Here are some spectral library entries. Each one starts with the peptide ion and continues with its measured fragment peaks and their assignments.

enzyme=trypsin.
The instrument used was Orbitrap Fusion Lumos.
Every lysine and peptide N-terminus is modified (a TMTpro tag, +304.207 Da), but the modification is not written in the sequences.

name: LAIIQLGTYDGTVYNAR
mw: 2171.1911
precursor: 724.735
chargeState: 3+
No.;mz;Int.;Ion
1;175.119;10;y1
2;208.039;5;
3;226.822;100;
4;240.913;5;
5;242.152;7;int(IQ)
6;267.065;5;
7;305.214;9;cleaved tag
8;358.256;7;
9;401.964;5;
10;418.299;16;b1
11;444.209;5;
12;451.320;19;
13;489.334;26;b2
14;559.410;5;
15;602.419;65;b3
16;611.874;5;
17;674.362;5;
18;715.503;28;b4
19;745.314;8;
20;780.399;32;y7
21;843.564;22;b5
22;895.426;19;y8
23;1058.489;11;y9
24;1089.808;6;
25;1198.559;9;
26;1216.557;20;y11
27;1288.764;5;
28;1311.632;9;y12-H2O
29;2088.423;5;
30;2177.045;7;
Match confidence: firm

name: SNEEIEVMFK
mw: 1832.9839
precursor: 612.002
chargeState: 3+
No.;mz;Int.;Ion
1;136.075;4;
2;186.371;4;
3;226.813;44;
4;226.829;53;
5;232.176;5;
6;233.803;3;
7;239.094;8;
8;243.133;11;int(EI)
9;251.120;6;
10;285.008;8;
11;299.060;9;
12;305.213;4;cleaved tag
13;355.068;27;
14;357.066;20;
15;362.237;4;
16;382.690;14;
17;388.286;5;
18;392.246;4;b1
19;416.035;5;
20;439.230;9;
21;451.318;48;y1
22;459.657;5;
23;477.118;5;
24;490.293;4;
25;506.288;8;b2
26;533.327;4;
27;576.366;7;
28;597.380;6;
29;598.386;55;y2
30;607.335;5;a3
31;635.332;31;b3
32;690.409;6;
33;693.441;6;
34;723.428;4;
35;729.429;29;y3
36;736.379;9;a4
37;745.466;4;
38;763.375;11;
39;764.371;100;b4
40;828.489;5;y4
41;855.390;4;
42;877.459;12;b5
43;1006.497;46;b6
44;1105.570;6;b7
Match confidence: firm

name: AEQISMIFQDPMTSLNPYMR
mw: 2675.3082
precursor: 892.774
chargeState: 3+
No.;mz;Int.;Ion
1;120.081;22;Imm-F
2;136.075;21;Imm-Y
3;175.118;16;y1
4;183.149;15;
5;211.144;13;
6;226.814;54;
7;226.830;41;
8;244.092;11;
9;261.124;21;
10;317.179;17;
11;336.204;9;
12;340.186;9;
13;345.211;20;
14;373.721;11;
15;374.207;11;
16;376.251;14;b1
17;391.161;16;int(FQD)
18;408.232;57;
19;417.237;28;
20;418.299;15;
21;418.745;19;
22;431.690;16;
23;432.191;20;
24;475.287;34;
25;505.293;18;b2
26;524.822;21;
27;566.274;43;y4
28;572.276;10;
29;574.353;16;
30;592.363;39;
31;607.817;10;
32;633.351;59;b3
33;636.274;9;
34;637.280;9;
35;657.353;22;
36;680.317;21;y5
37;733.406;13;
38;746.436;35;b4
39;793.399;15;y6
40;798.372;24;
41;815.456;45;b5-H2O
42;832.472;29;
43;833.467;50;b5
44;836.484;63;
45;862.370;28;
46;880.437;21;y7
47;946.492;23;b6-H2O
48;949.568;37;
49;950.572;41;
50;964.507;56;b6
51;981.477;30;y8
52;1008.511;36;
53;1009.515;47;
54;1048.632;24;
55;1072.510;18;
56;1073.513;29;
57;1077.595;29;b7
58;1112.530;11;y9
59;1161.715;10;
60;1162.720;12;
61;1209.573;100;y10
62;1324.602;21;y11
63;1453.670;10;
64;1600.726;10;
Match confidence: firm